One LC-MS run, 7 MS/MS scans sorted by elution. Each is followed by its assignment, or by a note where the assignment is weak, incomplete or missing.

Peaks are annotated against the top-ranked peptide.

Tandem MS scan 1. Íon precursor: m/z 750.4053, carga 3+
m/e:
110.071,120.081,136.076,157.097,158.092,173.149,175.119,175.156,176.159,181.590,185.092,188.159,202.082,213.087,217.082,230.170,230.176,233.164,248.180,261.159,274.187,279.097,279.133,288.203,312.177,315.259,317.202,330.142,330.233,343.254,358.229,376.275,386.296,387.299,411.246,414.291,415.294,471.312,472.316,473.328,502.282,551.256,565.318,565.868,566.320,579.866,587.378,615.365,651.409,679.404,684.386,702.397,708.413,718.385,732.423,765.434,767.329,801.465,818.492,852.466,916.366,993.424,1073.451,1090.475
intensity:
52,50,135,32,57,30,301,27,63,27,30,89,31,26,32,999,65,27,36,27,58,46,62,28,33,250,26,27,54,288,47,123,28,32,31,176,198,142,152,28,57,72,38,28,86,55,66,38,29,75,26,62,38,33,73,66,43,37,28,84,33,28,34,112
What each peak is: 175.119 (y1 +R), 551.256 (y5), 767.329 (y7 +SE), 993.424 (y9 +PE), 1090.475 (y10 +P), 358.229 (b1 +(+229.16)-Q), 502.282 (b3 +GS), 615.365 (b4 +L), 702.397 (b5 +S), 801.465 (b6 +V), 579.866 (b7++ +K(+229.16)), 158.092 (y1-NH3), 330.142 (y3-NH3), 1073.451 (y10-NH3), 684.386 (b5-H2O), 330.233 (a1), 120.081 (F immonium), 230.170 (intact tag)
Possible sequences: {"(+229.16)-QGSLSVK(+229.16)PPESEGFGDR picked at isotope +1": "confident"}

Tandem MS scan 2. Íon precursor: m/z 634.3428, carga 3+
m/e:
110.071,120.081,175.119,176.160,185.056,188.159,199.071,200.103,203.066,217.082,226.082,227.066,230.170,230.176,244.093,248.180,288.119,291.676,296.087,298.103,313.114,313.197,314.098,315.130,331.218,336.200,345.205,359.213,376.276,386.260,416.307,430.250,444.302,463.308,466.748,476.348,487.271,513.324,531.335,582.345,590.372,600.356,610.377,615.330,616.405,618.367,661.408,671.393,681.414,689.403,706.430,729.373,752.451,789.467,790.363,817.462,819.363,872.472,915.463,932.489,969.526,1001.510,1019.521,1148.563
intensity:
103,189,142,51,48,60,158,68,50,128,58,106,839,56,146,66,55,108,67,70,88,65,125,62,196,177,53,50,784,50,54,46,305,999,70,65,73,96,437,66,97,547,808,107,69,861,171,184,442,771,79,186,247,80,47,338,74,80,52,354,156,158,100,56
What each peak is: 376.276 (y1 +K(+229.16)), 463.308 (y2 +S), 610.377 (y3 +F), 681.414 (y4 +A), 752.451 (y5 +A), 331.218 (b1 +(+229.16)-T), 444.302 (b2 +L), 531.335 (b3 +S), 618.367 (b4 +S), 689.403 (b5 +A), 817.462 (b6 +Q), 932.489 (b7 +D), 1019.521 (b8 +S), 1148.563 (b9 +E), 513.324 (b3-H2O), 600.356 (b4-H2O), 671.393 (b5-H2O), 915.463 (b7-NH3), 1001.510 (b8-H2O), 416.307 (a2), 590.372 (a4), 661.408 (a5), 789.467 (a6), 185.056 (internal DS-H2O), 199.071 (internal SE-H2O), 200.103 (internal AQ), 203.066 (internal DS), 217.082 (internal SE), 244.093 (internal QD), 288.119 (internal SEA), 315.130 (internal AQD), 120.081 (F immonium), 230.170 (intact tag)
Possible sequences: {"(+229.16)-TLSSAQDSEAAFSK(+229.16) picked at isotope +1": "confident"}

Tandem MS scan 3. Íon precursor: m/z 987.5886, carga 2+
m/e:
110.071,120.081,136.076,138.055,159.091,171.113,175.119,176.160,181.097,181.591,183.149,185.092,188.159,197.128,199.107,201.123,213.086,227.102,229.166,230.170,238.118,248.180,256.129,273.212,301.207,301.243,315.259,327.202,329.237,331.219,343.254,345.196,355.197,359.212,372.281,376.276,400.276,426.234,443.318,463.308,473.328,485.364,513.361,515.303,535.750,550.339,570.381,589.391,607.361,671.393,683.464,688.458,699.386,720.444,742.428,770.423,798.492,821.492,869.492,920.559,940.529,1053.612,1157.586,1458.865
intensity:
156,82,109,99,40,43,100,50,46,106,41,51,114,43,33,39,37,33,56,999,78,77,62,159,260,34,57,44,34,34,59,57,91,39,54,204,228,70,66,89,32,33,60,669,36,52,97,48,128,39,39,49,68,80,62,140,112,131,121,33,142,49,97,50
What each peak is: 376.276 (y1 +K(+229.16)), 463.308 (y2 +S), 550.339 (y3 +S), 607.361 (y4 +G), 720.444 (y5 +L), 821.492 (y6 +T), 920.559 (y7 +V), 1458.865 (y13), 301.207 (b1 +(+229.16)-A), 400.276 (b2 +V), 515.303 (b3 +D), 699.386 (b5 +PS), 770.423 (b6 +A), 869.492 (b7 +V), 940.529 (b8 +A), 1053.612 (b9 +L), 273.212 (a1), 372.281 (a2), 671.393 (a5), 742.428 (a6), 171.113 (internal AV), 185.092 (internal PS), 201.123 (internal VT), 213.086 (internal DP), 238.118 (internal PSA-H2O), 256.129 (internal PSA), 355.197 (internal PSAV), 426.234 (internal PSAVA), 230.170 (intact tag)
Possible sequences: {"(+229.16)-AVDPSAVALVTLGSSK(+229.16) picked at isotope +1": "confident"}

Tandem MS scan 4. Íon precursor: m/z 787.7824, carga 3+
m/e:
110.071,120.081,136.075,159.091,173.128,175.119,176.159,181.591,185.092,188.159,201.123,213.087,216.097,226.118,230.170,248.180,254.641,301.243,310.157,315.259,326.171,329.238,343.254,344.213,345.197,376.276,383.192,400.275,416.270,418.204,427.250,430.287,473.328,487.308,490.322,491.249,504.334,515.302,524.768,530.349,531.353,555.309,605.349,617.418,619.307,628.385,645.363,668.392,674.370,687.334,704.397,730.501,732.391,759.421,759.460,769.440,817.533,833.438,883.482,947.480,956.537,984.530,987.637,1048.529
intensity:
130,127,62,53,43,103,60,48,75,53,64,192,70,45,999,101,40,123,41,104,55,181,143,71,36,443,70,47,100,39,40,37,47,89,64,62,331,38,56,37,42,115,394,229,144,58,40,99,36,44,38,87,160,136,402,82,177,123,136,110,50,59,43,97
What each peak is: 376.276 (y1 +K(+229.16)), 504.334 (y2 +Q), 617.418 (y3 +L), 730.501 (y4 +L), 817.533 (y5 +S), 987.637 (y7 +GI), 344.213 (b1 +(+229.16)-N), 491.249 (b2 +M(+15.99)), 619.307 (b3 +Q), 732.391 (b4 +L), 833.438 (b5 +T), 947.480 (b6 +N), 1048.529 (b7 +T), 487.308 (y2-NH3), 427.250 (b2-CH4SO), 555.309 (b3-CH4SO), 668.392 (b4-CH4SO), 769.440 (b5-CH4SO), 883.482 (b6-CH4SO), 984.530 (b7-CH4SO), 704.397 (a4), 326.171 (internal PDL), 383.192 (internal PDLG), 230.170 (intact tag)
Possible sequences: {"(+229.16)-NM(+15.99)QLTNTPDLGISLLQK(+229.16) picked at isotope +1": "confident"}

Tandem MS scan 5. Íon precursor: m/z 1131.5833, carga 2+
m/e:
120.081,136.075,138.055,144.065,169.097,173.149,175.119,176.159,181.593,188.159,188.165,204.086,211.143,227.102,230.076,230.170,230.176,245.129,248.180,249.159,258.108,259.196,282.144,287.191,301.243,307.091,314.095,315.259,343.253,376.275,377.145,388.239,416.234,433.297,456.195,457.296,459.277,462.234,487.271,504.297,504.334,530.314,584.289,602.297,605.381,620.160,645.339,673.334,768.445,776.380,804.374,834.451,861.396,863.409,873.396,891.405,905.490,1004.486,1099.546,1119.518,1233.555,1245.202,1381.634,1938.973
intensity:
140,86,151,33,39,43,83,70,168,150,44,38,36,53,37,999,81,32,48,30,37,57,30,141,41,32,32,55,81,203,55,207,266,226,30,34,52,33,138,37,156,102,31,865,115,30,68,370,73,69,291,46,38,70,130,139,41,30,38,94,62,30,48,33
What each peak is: 376.275 (y1 +K(+229.16)), 433.297 (y2 +G), 504.334 (y3 +A), 605.381 (y4 +T), 768.445 (y5 +Y), 287.191 (b1 +(+229.16)-G), 416.234 (b2 +E), 487.271 (b3 +A), 602.297 (b4 +D), 673.334 (b5 +A), 804.374 (b6 +M), 891.405 (b7 +S), 1004.486 (b8 +L), 1119.518 (b9 +D), 1233.555 (b11 +GG), 584.289 (b4-H2O), 873.396 (b7-H2O), 259.196 (a1), 388.239 (a2), 459.277 (a3), 645.339 (a5), 776.380 (a6), 863.409 (a7), 230.076 (internal DGG), 258.108 (internal ADA), 377.145 (internal DGGF), 120.081 (F immonium), 136.075 (Y immonium), 230.170 (intact tag)
Possible sequences: {"(+229.16)-GEADAMSLDGGFIYTAGK(+229.16) picked at isotope +1": "leaning", "(+229.16)-GEADAMSLDGGFLYTAGK(+229.16) picked at isotope +1": "doubtful"}

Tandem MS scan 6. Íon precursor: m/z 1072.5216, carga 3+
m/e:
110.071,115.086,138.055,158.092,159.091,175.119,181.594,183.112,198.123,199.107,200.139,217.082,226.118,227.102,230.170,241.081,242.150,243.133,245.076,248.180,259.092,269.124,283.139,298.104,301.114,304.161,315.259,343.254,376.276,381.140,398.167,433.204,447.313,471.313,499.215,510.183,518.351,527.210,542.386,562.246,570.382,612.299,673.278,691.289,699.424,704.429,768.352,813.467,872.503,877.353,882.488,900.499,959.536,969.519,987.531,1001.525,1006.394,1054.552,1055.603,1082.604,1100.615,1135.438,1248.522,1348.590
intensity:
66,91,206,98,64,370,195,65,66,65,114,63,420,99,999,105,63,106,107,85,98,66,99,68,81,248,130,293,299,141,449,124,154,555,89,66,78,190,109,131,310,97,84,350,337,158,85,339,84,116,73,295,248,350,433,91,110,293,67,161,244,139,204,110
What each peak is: 175.119 (y1 +R), 304.161 (y2 +E), 433.204 (y3 +E), 562.246 (y4 +E), 691.289 (y5 +E), 877.353 (y7 +AD), 1006.394 (y8 +E), 1135.438 (y9 +E), 1248.522 (y10 +I), 343.254 (b1 +(+229.16)-L), 471.313 (b2 +Q), 570.382 (b3 +V), 699.424 (b4 +E), 813.467 (b5 +N), 900.499 (b6 +S), 987.531 (b7 +S), 1100.615 (b8 +L), 158.092 (y1-NH3), 673.278 (y5-H2O), 882.488 (b6-H2O), 969.519 (b7-H2O), 1082.604 (b8-H2O), 315.259 (a1), 542.386 (a3), 872.503 (a6), 959.536 (a7), 198.123 (internal PQ-CO), 217.082 (internal DE-CO), 226.118 (internal PQ), 241.081 (internal EE-H2O), 242.150 (internal IQ), 243.133 (internal EI), 245.076 (internal DE), 259.092 (internal EE), 283.139 (internal PQG), 301.114 (internal QGD), 398.167 (internal PQGD), 527.210 (internal PQGDE), 230.170 (intact tag)
Possible sequences: {"(+229.16)-LQVENSSLPQGDEIQVIEEADEEEER picked at isotope +1": "confident"}

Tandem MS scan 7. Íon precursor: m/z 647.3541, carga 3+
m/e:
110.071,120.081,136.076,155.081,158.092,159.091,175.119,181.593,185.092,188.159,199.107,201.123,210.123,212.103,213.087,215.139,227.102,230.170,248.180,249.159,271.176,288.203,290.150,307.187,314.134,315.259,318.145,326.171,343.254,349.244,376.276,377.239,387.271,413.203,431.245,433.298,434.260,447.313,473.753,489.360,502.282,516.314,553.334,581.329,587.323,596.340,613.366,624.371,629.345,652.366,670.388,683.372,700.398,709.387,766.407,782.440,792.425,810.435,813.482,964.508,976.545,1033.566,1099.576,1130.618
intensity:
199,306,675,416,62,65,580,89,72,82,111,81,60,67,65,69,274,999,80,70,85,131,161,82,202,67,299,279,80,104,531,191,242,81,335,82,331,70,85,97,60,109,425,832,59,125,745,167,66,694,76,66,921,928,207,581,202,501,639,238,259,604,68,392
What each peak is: 175.119 (y1 +R), 288.203 (y2 +L), 387.271 (y3 +V), 516.314 (y4 +E), 613.366 (y5 +P), 307.187 (y5++), 700.398 (y6 +S), 813.482 (y7 +L), 976.545 (y8 +Y), 1033.566 (y9 +G), 1130.618 (y10 +P), 377.239 (b1 +(+229.16)-F), 434.260 (b2 +G), 581.329 (b3 +F), 652.366 (b4 +A), 709.387 (b5 +G), 810.435 (b6 +T), 964.508 (b8 +PG), 158.092 (y1-NH3), 271.176 (y2-NH3), 596.340 (y5-NH3), 683.372 (y6-NH3), 792.425 (b6-H2O), 349.244 (a1), 553.334 (a3), 624.371 (a4), 782.440 (a6), 155.081 (internal PG), 185.092 (internal SP), 199.107 (internal TP), 201.123 (internal LS), 227.102 (internal PE), 314.134 (internal SPE), 318.145 (internal PGY), 326.171 (internal PEV), 413.203 (internal SPEV), 120.081 (F immonium), 136.076 (Y immonium), 230.170 (intact tag)
Possible sequences: {"(+229.16)-FGFAGTPGYLSPEVLR": "confident"}

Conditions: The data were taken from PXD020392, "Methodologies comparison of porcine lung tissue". The sample under study is from Sus scrofa domesticus. Recorded for this sample: material: lung tissue; tmt mix: control and hydrogen sulfide inhalation lung samples; fraction: fraction 4. Digested with trypsin. Instrument used: Orbitrap Fusion Lumos. Fragmentation used: HCD.